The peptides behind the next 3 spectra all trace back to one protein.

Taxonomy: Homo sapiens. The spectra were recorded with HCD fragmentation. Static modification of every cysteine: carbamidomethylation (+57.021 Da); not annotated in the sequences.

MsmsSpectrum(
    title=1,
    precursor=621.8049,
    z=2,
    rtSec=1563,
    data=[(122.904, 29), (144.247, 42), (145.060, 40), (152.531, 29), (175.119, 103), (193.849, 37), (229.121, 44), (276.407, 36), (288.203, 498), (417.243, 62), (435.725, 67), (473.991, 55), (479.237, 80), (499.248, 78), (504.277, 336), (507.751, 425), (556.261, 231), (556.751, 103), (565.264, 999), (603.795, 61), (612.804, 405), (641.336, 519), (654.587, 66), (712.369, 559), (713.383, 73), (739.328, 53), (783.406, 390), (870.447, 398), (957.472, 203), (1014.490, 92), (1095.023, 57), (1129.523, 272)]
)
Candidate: LN[+0.9840]GSSAAHSEIR
ID confidence: secure
Marked peaks: 145.060 int. GS | 175.119 y1 | 229.121 b2 | 288.203 y2 | 417.243 y3 | 435.725 y8^2 | 479.237 y9^2 | 504.277 y4 | 507.751 y10^2 | 556.261 y11-18^2 | 556.751 y11-17^2 | 565.264 y11^2 | 612.804 p-18^2 | 641.336 y5 | 712.369 y6 | 739.328 b8 | 783.406 y7 | 870.447 y8 | 957.472 y9 | 1014.490 y10 | 1129.523 y11

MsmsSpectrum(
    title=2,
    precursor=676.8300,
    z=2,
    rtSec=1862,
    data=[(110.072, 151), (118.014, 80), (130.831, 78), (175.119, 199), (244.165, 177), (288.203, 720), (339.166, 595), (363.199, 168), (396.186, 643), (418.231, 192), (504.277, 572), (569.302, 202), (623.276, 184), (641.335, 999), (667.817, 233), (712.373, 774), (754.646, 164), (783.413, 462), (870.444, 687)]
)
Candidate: [-17.0265]-QLNGSSAAHSEIR
ID confidence: secure
Marked peaks: 110.072 immonium H | 175.119 y1 | 288.203 y2 | 339.166 b3 | 396.186 b4 | 504.277 y4 | 623.276 b7-18 | 641.335 y5 | 712.373 y6 | 783.413 y7 | 870.444 y8

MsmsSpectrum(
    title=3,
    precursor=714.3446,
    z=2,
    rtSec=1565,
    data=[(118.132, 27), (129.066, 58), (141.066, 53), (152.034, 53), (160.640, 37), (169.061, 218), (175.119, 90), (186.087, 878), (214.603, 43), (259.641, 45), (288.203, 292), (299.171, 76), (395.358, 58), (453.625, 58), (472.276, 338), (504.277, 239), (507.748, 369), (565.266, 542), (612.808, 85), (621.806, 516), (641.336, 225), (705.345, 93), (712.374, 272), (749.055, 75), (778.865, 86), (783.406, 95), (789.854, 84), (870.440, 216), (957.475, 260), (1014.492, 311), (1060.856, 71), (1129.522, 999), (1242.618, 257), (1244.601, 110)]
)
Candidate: GQLN[+0.9840]GSSAAHSEIR
ID confidence: secure
Marked peaks: 169.061 b2-17 | 175.119 y1 | 186.087 b2 | 288.203 y2 | 299.171 b3 | 504.277 y4 | 507.748 y10^2 | 565.266 y11^2 | 612.808 y12-18^2 | 621.806 y12^2 | 641.336 y5 | 705.345 p-18^2 | 712.374 y6 | 783.406 y7 | 870.440 y8 | 957.475 y9 | 1014.492 y10 | 1129.522 y11

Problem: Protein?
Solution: Protein FAM118B (FAM118B, Q9BPY3).

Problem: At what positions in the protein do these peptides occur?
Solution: GQLNGSSAAHSEIR (334-347), QLNGSSAAHSEIR (335-347), LNGSSAAHSEIR (336-347).

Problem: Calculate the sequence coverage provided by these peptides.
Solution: The coverage comes to 14 of 351 residues, or 4%.